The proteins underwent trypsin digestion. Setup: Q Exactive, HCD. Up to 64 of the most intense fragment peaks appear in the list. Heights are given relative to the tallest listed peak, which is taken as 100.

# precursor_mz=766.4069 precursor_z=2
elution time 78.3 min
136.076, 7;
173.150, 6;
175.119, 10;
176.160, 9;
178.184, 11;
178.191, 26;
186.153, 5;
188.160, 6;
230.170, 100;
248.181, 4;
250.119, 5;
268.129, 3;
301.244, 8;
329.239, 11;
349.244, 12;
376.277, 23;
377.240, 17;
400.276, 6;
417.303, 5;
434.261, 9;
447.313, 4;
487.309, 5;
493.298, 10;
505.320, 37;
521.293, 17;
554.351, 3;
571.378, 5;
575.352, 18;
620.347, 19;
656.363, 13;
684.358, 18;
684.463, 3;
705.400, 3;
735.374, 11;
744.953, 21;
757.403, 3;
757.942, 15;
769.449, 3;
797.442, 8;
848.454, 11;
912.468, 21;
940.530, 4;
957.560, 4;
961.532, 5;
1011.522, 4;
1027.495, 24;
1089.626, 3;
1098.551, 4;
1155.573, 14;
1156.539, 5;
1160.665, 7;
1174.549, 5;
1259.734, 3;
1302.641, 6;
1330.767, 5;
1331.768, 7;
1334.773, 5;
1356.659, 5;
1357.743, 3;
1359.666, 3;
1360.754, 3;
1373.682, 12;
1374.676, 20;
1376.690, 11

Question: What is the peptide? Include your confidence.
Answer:
  (+229.16)-FGSYLDDEK(+229.16): 0.99

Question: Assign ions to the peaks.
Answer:
* 136.076 = imm(Y)
* 230.170 = tag ion
* 349.244 = a1
* 376.277 = y1
* 377.240 = b1
* 434.261 = b2
* 487.309 = y2-H2O
* 493.298 = a3
* 505.320 = y2
* 521.293 = b3
* 620.347 = y3
* 656.363 = a4
* 684.358 = b4
* 735.374 = y4
* 757.403 = p-H2O++
* 769.449 = a5
* 797.442 = b5
* 848.454 = y5
* 912.468 = b6
* 1011.522 = y6
* 1027.495 = b7
* 1098.551 = y7
* 1155.573 = y8
* 1156.539 = b8

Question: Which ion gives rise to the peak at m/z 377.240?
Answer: At m/z 377.240: b1, corresponding to the first residue (F), charge 1+.

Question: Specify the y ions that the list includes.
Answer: y1, y2, y3, y4, y5, y6, y7 and y8.